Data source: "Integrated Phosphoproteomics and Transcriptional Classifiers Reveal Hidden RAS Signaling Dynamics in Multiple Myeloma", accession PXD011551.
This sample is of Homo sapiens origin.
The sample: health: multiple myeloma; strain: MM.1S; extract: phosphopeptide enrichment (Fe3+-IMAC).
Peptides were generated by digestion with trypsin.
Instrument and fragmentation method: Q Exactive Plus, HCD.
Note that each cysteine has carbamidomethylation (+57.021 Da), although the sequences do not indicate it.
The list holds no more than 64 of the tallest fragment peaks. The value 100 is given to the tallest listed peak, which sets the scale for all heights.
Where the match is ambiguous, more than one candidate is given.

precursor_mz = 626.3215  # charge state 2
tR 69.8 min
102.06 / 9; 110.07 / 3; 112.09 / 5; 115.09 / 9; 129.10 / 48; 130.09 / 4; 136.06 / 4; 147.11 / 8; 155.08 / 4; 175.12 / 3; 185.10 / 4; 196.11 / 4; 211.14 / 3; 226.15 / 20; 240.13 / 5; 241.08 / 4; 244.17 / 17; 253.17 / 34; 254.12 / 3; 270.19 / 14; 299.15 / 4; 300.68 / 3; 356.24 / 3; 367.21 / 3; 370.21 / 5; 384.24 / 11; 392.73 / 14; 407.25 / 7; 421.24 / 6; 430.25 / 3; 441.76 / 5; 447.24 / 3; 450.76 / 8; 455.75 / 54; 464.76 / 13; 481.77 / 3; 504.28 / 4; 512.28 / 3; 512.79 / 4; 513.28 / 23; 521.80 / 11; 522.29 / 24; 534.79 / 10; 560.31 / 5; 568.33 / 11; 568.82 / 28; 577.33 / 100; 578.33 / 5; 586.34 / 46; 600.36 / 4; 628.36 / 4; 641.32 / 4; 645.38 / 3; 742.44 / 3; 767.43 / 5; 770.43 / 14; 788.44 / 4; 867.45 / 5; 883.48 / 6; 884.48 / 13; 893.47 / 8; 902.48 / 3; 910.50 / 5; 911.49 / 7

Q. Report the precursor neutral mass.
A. Taking the proton mass 1.00728 off the m/z and then multiplying by 2 gives 1250.628 Da.

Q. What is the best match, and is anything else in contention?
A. IRNPFRGS[Phospho]PK
Match probability: 99%
Lower-ranked matches: nothing close

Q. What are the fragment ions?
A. {"imm(R-NH3)": 112.09, "y1-H2O": 129.10, "y1-NH3": 130.09, "y1": 147.11, "y2-H2O": 226.15, "y2": 244.17, "b2-NH3": 253.17, "b2": 270.19, "a3": 356.24, "b3-NH3": 367.21, "y4-H3PO4": 370.21, "b3": 384.24, "b6++": 392.73, "b7++": 421.24, "b8-H3PO4++": 455.75, "b9-H3PO4++": 504.28, "prec-H3PO4++": 577.33, "b5": 628.36, "b6-NH3": 767.43, "y7-H3PO4": 770.43, "y8-H3PO4": 884.48, "b8-H3PO4": 910.50}

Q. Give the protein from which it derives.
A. Zinc finger protein 638 (ZNF638, Q14966), residues 545 to 554.

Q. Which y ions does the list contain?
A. y1 and y2.

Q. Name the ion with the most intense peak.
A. m/z 577.33 corresponds to prec-H3PO4++, i.e. the whole peptide after loss of phosphoric acid.